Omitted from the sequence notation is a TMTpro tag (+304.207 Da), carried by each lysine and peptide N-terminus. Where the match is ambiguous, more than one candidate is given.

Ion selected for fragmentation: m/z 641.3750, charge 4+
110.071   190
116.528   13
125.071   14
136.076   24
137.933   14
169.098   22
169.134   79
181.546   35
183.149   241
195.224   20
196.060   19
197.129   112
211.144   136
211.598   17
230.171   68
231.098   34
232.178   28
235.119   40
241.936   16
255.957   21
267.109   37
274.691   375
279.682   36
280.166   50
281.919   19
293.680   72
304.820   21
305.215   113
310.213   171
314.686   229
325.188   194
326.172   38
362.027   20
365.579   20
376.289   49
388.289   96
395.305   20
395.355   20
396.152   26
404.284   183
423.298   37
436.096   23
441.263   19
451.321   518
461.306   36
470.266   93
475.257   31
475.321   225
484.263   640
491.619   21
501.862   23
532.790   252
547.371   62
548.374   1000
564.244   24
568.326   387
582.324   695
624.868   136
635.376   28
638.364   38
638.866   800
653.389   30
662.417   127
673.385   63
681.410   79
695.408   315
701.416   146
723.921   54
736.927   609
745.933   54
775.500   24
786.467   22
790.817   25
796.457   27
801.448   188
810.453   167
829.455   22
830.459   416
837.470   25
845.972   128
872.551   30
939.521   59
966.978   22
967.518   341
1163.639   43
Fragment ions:
y2 548.374
b9++ 638.866
b8++ 582.324
b6++ 484.263
b11-H2O++ 736.927
y1 451.321
b5 830.459
y2++ 274.691
b6 967.518
b10++ 695.408
b7++ 532.790
int PL-CO 183.149
b2 475.321
int PLN 325.188
imm(H) 110.071
b12-H2O++ 801.448
b1 404.284
int PVL 310.213
b12++ 810.453
b4 701.416
int PL 211.144
b13++ 845.972
y3 662.417
whole tag 305.215
int PV 197.129
int PV-CO 169.134
a6 939.521
b11++ 745.933
a1 376.289
b8 1163.639
int HP 235.119
int PVLL 423.298
int EH 267.109
int TE 231.098
b6-H2O++ 475.257
int PVLLTE 653.389
y5 872.551
y9-NH3++ 635.376
int EEH 396.152
y4 775.500
int AP 169.098
Sequences that fit:
1. VAPEEHPVLLTEAPLNPK 0.99
Modifications: only the fixed ones | Error: -0.2 ppm | Intensity explained: 81% | Backbone bonds with an ion: 16 of 17 | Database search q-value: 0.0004 | Observed mass: 2561.471 Da | Order not shown by the fragments: P3-E4

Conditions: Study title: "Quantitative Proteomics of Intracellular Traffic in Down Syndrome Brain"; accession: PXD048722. Derived from Mus musculus. Conditions of this sample: strain: Ts65Dn x B6C3F1 offspring; material: cerebral cortex synaptic fraction; extract: Triton-insoluble synaptic fraction. Proteins were digested with trypsin. Instrument: Orbitrap Fusion.